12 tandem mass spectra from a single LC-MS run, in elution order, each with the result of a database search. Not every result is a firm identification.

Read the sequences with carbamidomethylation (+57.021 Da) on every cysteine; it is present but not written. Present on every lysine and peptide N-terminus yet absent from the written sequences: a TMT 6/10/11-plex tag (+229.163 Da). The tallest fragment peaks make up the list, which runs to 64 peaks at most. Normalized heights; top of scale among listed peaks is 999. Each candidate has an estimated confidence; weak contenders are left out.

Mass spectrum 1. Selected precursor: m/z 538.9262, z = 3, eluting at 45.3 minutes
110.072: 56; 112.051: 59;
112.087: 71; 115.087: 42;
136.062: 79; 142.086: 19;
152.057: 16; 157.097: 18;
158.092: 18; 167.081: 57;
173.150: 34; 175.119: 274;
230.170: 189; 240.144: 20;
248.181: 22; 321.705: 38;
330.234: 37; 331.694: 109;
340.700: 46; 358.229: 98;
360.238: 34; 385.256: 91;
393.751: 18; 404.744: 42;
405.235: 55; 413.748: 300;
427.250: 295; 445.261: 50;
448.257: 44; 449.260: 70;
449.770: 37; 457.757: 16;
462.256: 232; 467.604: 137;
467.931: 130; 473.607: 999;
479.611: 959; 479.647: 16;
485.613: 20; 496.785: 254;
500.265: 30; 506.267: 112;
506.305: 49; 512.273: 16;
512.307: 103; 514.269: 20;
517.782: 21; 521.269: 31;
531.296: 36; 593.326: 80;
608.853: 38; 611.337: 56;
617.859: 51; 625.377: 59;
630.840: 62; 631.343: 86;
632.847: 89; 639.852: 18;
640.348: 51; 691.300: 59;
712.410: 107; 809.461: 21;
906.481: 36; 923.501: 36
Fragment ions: {"y1": 175.119, "y3": 385.256, "y5++": 321.705, "y7++": 413.748, "b1": 358.229, "y1-NH3": 158.092, "y5-NH3": 625.377, "y6-NH3": 712.410, "y7-NH3": 809.461, "y7-H2O++": 404.744, "y7-NH3++": 405.235, "y8-H3PO4++": 448.257, "y9-H3PO4++": 496.785, "b2-H3PO4": 427.250, "b4-H3PO4": 691.300, "a1": 330.234, "prec-H3PO4+++": 506.267, "immonium R-NH3": 112.087, "whole tag": 230.170}
Rank 1: QS[+79.9663]PS[+79.9663]PSTRPIR - very strong
Monoisotopic mass: 1613.7531 Da | Precursor neutral mass: 1613.757 Da

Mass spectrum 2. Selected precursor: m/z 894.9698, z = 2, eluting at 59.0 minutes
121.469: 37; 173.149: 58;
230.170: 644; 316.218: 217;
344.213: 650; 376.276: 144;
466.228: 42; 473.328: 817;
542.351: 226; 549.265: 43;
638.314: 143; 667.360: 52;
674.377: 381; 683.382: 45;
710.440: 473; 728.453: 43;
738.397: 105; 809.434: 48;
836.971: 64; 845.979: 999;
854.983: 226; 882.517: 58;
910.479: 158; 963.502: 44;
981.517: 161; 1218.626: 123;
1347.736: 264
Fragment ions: {"y1": 376.276, "y2": 473.328, "b1": 344.213, "b4": 667.360, "b5": 738.397, "b6": 809.434, "b7": 910.479, "b8": 981.517, "y3-H3PO4": 542.351, "y5-H3PO4": 710.440, "y7-H3PO4": 882.517, "y12-H3PO4": 1347.736, "y12-H3PO4++": 674.377, "b8-H2O": 963.502, "b11-H3PO4": 1218.626, "a1": 316.218, "prec-H3PO4++": 845.979, "internal PPEAA": 466.228, "whole tag": 230.170}
Rank 1: NPPEAATAPAS[+79.9663]PK - very strong
Monoisotopic mass: 1787.9225 Da | Precursor neutral mass: 1787.925 Da

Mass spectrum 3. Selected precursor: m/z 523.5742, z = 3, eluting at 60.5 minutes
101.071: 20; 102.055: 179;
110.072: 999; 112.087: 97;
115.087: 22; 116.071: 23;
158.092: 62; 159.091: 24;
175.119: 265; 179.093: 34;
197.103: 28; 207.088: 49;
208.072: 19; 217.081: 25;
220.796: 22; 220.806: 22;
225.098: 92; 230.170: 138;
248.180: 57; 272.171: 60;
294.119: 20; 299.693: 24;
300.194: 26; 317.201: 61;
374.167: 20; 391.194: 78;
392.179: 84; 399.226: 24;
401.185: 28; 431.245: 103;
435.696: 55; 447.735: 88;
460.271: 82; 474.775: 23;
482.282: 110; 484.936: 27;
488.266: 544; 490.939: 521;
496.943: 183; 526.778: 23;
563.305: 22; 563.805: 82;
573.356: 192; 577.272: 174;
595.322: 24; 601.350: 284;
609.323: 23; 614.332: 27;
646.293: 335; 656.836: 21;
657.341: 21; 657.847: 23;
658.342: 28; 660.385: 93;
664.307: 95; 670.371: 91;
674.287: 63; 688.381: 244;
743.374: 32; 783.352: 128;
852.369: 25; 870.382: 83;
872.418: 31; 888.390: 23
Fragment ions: {"y1": 175.119, "y3": 391.194, "y4": 577.272, "b1": 317.201, "b2": 431.245, "b3": 488.266, "b4": 601.350, "b5": 688.381, "y1-NH3": 158.092, "y3-NH3": 374.167, "y5-H3PO4": 646.293, "y6-H3PO4": 783.352, "y6-H3PO4++": 392.179, "y7-H3PO4": 870.382, "y7-H3PO4++": 435.696, "b5-H2O": 670.371, "b7-H3PO4++": 447.735, "a3": 460.271, "a4": 573.356, "a5": 660.385, "internal SH-CO": 197.103, "internal SH-H2O": 207.088, "internal SE": 217.081, "internal SH": 225.098, "immonium E": 102.055, "immonium H": 110.072, "immonium R-NH3": 112.087, "immonium W": 159.091, "whole tag": 230.170}
Rank 1: SNGLSHS[+79.9663]WSER - very strong
Monoisotopic mass: 1567.6983 Da | Precursor neutral mass: 1567.701 Da

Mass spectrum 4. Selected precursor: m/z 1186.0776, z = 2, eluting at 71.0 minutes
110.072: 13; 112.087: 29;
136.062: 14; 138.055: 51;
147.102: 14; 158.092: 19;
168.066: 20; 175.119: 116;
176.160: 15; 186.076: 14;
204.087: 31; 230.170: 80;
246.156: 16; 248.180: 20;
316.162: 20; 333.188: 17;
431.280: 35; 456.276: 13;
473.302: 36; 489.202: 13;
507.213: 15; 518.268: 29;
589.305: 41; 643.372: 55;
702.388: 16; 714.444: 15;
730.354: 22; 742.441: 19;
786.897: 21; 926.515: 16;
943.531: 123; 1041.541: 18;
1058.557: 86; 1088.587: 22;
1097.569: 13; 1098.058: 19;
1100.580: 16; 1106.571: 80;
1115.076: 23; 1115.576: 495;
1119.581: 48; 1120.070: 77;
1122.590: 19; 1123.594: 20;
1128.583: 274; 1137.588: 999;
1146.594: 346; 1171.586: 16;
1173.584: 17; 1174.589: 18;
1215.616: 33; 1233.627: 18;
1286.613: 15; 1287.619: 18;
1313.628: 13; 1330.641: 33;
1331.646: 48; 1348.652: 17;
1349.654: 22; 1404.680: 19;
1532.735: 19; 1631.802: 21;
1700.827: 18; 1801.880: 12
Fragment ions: {"y1": 175.119, "y2": 246.156, "y3": 333.188, "y5": 518.268, "y6": 589.305, "y7": 702.388, "y9": 943.531, "y10": 1058.557, "y11": 1173.584, "b2": 473.302, "y1-NH3": 158.092, "y3-NH3": 316.162, "b2-NH3": 456.276, "b4-H3PO4": 643.372, "b5-H3PO4": 742.441, "b8-H3PO4": 1100.580, "b9-H3PO4": 1215.616, "b10-H3PO4": 1330.641, "immonium R-NH3": 112.087, "whole tag": 230.170, "y11 iso1": 1174.589, "b10-H3PO4 iso1": 1331.646}
Rank 1: SRTS[+79.9663]VQTEDDQLIAGQSAR - weak; else SRT[+79.9663]SVQTEDDQLIAGQSAR - very weak
Precursor neutral mass: 2370.141 Da

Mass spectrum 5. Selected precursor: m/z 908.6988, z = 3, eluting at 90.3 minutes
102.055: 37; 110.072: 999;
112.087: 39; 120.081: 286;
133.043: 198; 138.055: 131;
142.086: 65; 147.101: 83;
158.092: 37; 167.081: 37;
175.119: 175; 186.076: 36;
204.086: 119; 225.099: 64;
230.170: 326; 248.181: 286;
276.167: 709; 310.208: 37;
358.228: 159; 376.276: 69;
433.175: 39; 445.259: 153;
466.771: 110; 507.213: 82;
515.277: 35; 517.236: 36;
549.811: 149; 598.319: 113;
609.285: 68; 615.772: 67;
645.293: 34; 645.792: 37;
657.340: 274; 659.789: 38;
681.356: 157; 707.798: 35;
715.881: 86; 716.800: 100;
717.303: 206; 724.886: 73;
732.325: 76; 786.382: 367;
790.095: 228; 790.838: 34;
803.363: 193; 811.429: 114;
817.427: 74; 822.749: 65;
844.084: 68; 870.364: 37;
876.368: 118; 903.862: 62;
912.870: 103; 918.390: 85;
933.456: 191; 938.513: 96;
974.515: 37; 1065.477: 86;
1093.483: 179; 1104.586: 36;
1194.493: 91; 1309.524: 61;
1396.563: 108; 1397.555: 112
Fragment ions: {"y1": 175.119, "y2": 276.167, "b1": 358.228, "b2": 445.259, "b4": 657.340, "b5": 786.382, "b6": 933.456, "b7": 1093.483, "b8++": 615.772, "b10++": 716.800, "y1-NH3": 158.092, "y5-H3PO4": 517.236, "y6-H3PO4": 645.293, "y7-H3PO4": 732.325, "y8-H3PO4": 803.363, "y9-H3PO4": 918.390, "y11-H3PO4": 1194.493, "y12-H3PO4": 1309.524, "y13-H3PO4": 1396.563, "b10-H2O++": 707.798, "b13-NH3++": 903.862, "internal HS": 225.099, "immonium E": 102.055, "immonium H": 110.072, "immonium R-NH3": 112.087, "immonium F": 120.081, "immonium C(cam)": 133.043, "whole tag": 230.170, "y13-H3PO4 iso1": 1397.555}
Rank 1: QSPDEFCHSDFEDASQGS[+79.9663]DTR - strong; else QSPDEFCHSDFEDAS[+79.9663]QGSDTR - very weak
Monoisotopic mass: 2723.0646 Da | Precursor neutral mass: 2723.075 Da

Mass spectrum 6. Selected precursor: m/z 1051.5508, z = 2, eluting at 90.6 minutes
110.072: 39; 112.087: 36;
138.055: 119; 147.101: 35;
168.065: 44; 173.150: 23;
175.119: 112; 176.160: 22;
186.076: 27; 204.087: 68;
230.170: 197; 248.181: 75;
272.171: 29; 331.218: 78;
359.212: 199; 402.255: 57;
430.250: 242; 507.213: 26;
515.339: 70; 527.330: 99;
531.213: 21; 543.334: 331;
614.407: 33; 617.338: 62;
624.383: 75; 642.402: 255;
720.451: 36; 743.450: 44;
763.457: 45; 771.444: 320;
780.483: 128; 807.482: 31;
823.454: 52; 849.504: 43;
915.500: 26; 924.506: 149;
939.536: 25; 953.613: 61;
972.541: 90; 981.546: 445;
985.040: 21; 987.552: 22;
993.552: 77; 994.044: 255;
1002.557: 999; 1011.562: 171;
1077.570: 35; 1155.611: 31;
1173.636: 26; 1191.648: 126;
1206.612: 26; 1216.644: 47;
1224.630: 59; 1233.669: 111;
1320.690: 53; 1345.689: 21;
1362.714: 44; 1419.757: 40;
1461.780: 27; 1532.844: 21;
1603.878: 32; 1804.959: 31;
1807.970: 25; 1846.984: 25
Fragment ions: {"y1": 175.119, "y5": 527.330, "y7": 780.483, "b1": 359.212, "b2": 430.250, "b3": 543.334, "b4": 642.402, "b5": 771.444, "b7": 939.536, "b9": 1155.611, "y7-NH3": 763.457, "y8-H3PO4": 849.504, "y12-H3PO4": 1233.669, "y12-H3PO4++": 617.338, "y13-H3PO4": 1362.714, "y14-H3PO4": 1461.780, "b10-H3PO4": 1224.630, "b16-H3PO4++": 915.500, "a1": 331.218, "a2": 402.255, "a3": 515.339, "a4": 614.407, "a5": 743.450, "prec-H3PO4++": 1002.557, "immonium R-NH3": 112.087, "whole tag": 230.170}
Rank 1: EALVEPASES[+79.9663]PRPALAR - very strong
Monoisotopic mass: 2101.0772 Da | Precursor neutral mass: 2101.087 Da

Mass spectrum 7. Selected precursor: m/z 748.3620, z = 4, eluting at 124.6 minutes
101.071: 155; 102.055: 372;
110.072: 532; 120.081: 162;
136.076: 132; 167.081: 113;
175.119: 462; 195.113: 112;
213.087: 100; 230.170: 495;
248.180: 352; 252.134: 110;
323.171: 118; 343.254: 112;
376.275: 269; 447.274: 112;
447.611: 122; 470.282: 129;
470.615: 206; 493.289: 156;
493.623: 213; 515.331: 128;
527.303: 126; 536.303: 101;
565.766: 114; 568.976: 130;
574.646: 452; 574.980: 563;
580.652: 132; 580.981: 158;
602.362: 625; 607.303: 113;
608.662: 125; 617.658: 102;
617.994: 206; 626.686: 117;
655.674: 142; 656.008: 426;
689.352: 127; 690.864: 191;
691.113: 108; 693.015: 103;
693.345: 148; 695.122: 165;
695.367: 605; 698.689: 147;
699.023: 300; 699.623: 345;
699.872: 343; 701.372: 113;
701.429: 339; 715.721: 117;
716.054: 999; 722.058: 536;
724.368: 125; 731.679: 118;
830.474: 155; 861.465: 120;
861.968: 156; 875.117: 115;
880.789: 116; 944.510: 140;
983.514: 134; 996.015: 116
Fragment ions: {"y1": 175.119, "y4": 515.331, "y5": 602.362, "y6": 701.429, "y7": 830.474, "y8": 944.510, "b1": 343.254, "b7+++": 447.274, "immonium Q": 101.071, "immonium E": 102.055, "whole tag": 230.170, "b7+++ iso1": 447.611}
Rank 1: LQRPKEES[+79.9663]S[+79.9663]EDENEVSNILR - strong
Monoisotopic mass: 2989.4201 Da | Precursor neutral mass: 2989.419 Da

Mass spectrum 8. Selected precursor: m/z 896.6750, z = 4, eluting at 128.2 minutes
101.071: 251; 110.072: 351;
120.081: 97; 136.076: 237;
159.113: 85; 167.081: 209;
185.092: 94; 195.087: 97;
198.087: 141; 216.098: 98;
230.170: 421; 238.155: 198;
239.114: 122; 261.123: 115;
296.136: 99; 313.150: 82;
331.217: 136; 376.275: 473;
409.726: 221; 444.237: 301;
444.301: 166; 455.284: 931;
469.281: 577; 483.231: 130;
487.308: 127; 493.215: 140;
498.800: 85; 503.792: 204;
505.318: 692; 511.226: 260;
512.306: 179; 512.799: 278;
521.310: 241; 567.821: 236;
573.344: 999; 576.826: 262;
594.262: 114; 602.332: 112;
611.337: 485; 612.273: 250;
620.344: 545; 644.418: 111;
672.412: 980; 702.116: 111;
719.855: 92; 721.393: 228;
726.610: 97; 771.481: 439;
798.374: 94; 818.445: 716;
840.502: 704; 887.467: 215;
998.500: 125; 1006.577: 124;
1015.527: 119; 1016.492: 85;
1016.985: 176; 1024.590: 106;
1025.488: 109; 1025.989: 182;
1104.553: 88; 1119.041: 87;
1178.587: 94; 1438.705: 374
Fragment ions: {"y1": 376.275, "y2": 505.318, "y3": 620.344, "y4": 721.393, "y5": 818.445, "y5++": 409.726, "b1": 331.217, "b2": 444.301, "b3": 573.344, "b4": 672.412, "b5": 771.481, "y2-H2O": 487.308, "y3-H2O": 602.332, "y6-H3PO4": 887.467, "y6-H3PO4++": 444.237, "y7-H3PO4": 1015.527, "y8-H3PO4": 1178.587, "y10-H3PO4": 1438.705, "y10-H3PO4++": 719.855, "y17-H3PO4++": 1025.488, "b6-H3PO4": 840.502, "b8-H3PO4": 1024.590, "b8-H2O": 1104.553, "a4": 644.418, "internal PS-H2O": 167.081, "internal PS": 185.092, "internal GH": 195.087, "internal SQ-H2O": 198.087, "internal SQ": 216.098, "internal HT": 239.114, "internal PY": 261.123, "internal GHT": 296.136, "internal PSQ": 313.150, "immonium Q": 101.071, "immonium H": 110.072, "immonium Y": 136.076, "whole tag": 230.170, "y17-H3PO4++ iso1": 1025.989}
Rank 1: TLEVVS[+79.9663]PSQSVTGSAGHTPYYQS[+79.9663]PTDEK - very strong
Monoisotopic mass: 3582.6574 Da | Precursor neutral mass: 3582.671 Da

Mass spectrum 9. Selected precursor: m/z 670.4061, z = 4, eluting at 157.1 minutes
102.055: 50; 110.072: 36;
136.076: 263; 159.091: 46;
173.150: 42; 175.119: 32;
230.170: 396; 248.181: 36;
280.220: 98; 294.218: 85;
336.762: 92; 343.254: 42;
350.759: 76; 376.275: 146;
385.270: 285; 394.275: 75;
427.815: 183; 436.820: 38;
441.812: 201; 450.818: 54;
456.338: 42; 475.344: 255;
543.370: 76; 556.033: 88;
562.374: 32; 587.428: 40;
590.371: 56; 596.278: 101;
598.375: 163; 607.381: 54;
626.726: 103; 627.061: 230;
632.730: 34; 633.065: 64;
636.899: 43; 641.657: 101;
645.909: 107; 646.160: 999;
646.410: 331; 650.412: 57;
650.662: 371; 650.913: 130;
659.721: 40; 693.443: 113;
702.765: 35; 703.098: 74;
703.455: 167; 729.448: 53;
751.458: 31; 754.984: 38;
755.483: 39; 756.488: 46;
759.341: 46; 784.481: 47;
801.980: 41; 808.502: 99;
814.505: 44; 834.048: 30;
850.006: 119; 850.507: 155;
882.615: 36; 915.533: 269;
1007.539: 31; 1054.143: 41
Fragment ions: {"y1": 376.275, "y2": 475.344, "y3": 590.371, "y4": 703.455, "y6": 915.533, "y7++": 636.899, "y8++": 693.443, "y11++": 850.006, "b1": 587.428, "b1++": 294.218, "b2++": 350.759, "b3-H3PO4++": 385.270, "b4-H3PO4": 882.615, "b4-H3PO4++": 441.812, "b7-H3PO4++": 598.375, "prec-H3PO4++++": 645.909, "internal PTDLK": 784.481, "whole tag": 230.170, "y11++ iso1": 850.507}
Rank 1: KLS[+79.9663]LPTDLKPDLDVK - very strong
Monoisotopic mass: 2677.5842 Da | Precursor neutral mass: 2677.595 Da

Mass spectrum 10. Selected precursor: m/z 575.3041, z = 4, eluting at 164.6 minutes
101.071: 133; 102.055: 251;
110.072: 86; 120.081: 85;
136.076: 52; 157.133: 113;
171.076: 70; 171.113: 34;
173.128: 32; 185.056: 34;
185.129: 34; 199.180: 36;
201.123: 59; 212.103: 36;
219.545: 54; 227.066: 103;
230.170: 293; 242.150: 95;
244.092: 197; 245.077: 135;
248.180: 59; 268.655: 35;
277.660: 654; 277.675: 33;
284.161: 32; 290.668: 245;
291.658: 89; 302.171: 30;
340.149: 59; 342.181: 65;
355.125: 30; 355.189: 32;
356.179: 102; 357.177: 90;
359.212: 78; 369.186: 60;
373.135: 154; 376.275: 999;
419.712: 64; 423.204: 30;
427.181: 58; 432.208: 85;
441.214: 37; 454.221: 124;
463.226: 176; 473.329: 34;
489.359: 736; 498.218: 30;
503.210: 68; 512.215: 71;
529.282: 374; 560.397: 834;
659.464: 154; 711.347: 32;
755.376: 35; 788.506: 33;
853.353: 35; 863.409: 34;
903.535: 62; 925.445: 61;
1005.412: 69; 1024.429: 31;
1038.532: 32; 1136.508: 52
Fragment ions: {"y1": 376.275, "y2": 489.359, "y3": 560.397, "y4": 659.464, "y5": 788.506, "y6": 903.535, "b1": 359.212, "b5": 853.353, "b3-H3PO4": 529.282, "b5-H3PO4": 755.376, "b8-H2O": 1136.508, "internal AL-CO": 157.133, "internal VA": 171.113, "internal SL-CO": 173.128, "internal AL": 185.129, "internal SL": 201.123, "internal DE-H2O": 227.066, "internal IQ": 242.150, "internal QD": 244.092, "internal DE": 245.077, "internal TSL-H2O": 284.161, "internal TSL": 302.171, "internal QDE-H2O": 355.125, "internal IQD": 357.177, "internal QDE": 373.135, "immonium Q": 101.071, "immonium E": 102.055, "whole tag": 230.170}
Rank 1: ETS[+79.9663]PETSLIQDEVALK - moderate; else ET[+79.9663]SPETSLIQDEVALK - very weak
Precursor neutral mass: 2297.187 Da

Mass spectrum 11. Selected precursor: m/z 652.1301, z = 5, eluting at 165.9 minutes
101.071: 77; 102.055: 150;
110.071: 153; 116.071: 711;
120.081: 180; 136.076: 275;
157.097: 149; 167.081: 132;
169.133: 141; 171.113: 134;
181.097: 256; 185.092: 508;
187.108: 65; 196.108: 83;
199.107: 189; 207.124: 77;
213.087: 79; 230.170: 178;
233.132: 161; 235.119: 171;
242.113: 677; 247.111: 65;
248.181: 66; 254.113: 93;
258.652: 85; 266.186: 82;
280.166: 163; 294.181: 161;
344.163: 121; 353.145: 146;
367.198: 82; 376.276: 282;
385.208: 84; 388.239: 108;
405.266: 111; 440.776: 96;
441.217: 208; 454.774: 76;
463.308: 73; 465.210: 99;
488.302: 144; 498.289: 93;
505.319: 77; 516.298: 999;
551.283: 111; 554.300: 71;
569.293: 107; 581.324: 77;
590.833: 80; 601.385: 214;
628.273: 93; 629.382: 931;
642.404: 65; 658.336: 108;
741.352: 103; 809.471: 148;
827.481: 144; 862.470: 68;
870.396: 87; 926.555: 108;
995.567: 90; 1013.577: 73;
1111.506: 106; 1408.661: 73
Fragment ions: {"y1": 116.071, "b2": 388.239, "b3": 516.298, "b4": 629.382, "b6": 827.481, "b7": 926.555, "b8": 1013.577, "y2-H3PO4": 185.092, "y3-H3PO4": 242.113, "y10-H3PO4": 1111.506, "y13-H3PO4": 1408.661, "b3-H2O": 498.289, "b6-H2O": 809.471, "b8-H2O": 995.567, "a3": 488.302, "a4": 601.385, "internal PT-CO": 171.113, "internal PT-H2O": 181.097, "internal VS": 187.108, "internal PT": 199.107, "internal PH-CO": 207.124, "internal PH": 235.119, "internal VM[+15.9949]": 247.111, "internal PPV": 294.181, "internal PVM[+15.9949]": 344.163, "internal PTVS": 385.208, "internal PPVM[+15.9949]": 441.217, "internal PHTE": 465.210, "internal PPVM[+15.9949]I": 554.300, "internal PTVSPS": 569.293, "internal PHTEY": 628.273, "internal PHTEYI": 741.352, "immonium Q": 101.071, "immonium E": 102.055, "immonium H": 110.071, "immonium Y": 136.076, "whole tag": 230.170}
Rank 1: GTQLPTVSPSPPVM[+15.9949]IPTVPHTEYIEGS[+79.9663]P - weak; else GTQLPTVSPS[+79.9663]PPVM[+15.9949]IPTVPHTEYIEGSP - very weak; else GTQLPTVS[+79.9663]PSPPVM[+15.9949]IPTVPHTEYIEGSP - very weak
Precursor neutral mass: 3255.614 Da

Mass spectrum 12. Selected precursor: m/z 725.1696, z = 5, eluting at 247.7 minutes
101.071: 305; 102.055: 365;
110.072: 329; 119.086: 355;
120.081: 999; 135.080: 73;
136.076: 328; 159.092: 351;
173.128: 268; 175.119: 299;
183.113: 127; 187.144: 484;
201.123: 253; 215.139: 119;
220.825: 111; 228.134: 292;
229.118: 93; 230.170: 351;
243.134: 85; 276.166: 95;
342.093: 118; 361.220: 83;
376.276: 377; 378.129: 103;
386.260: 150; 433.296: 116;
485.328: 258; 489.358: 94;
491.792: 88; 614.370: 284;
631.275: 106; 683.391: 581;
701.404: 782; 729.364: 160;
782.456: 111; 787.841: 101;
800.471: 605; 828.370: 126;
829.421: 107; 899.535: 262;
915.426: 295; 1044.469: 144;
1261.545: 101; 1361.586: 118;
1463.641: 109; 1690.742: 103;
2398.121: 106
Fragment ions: {"y1": 175.119, "y3": 361.220, "y7": 729.364, "y9": 915.426, "y10": 1044.469, "y13": 1361.586, "b2": 386.260, "b3": 485.328, "b4": 614.370, "b5": 701.404, "b6": 800.471, "b7": 899.535, "b5-H2O": 683.391, "b6-H2O": 782.456, "internal VT-CO": 173.128, "internal VT-H2O": 183.113, "internal TI-CO": 187.144, "internal VT": 201.123, "internal TI": 215.139, "internal VQ": 228.134, "internal VE": 229.118, "internal IE": 243.134, "internal DDF": 378.129, "immonium Q": 101.071, "immonium E": 102.055, "immonium H": 110.072, "immonium F": 120.081, "whole tag": 230.170}
Rank 1: GVVESVVTIEDDFITVVQTTTDEGESGSHSVR - strong
Monoisotopic mass: 3620.7896 Da | Precursor neutral mass: 3620.812 Da

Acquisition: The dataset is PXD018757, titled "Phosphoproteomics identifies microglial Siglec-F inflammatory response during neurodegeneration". The sample under study is from Mus musculus. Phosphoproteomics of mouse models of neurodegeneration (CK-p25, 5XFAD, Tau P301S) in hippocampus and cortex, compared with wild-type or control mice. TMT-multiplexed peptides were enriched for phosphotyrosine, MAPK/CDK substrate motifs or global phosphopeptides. Conditions of this sample: method: TMT labelled, phosphopeptide enrichment, LC-MS/MS. enzyme=trypsin. Fragmented by HCD.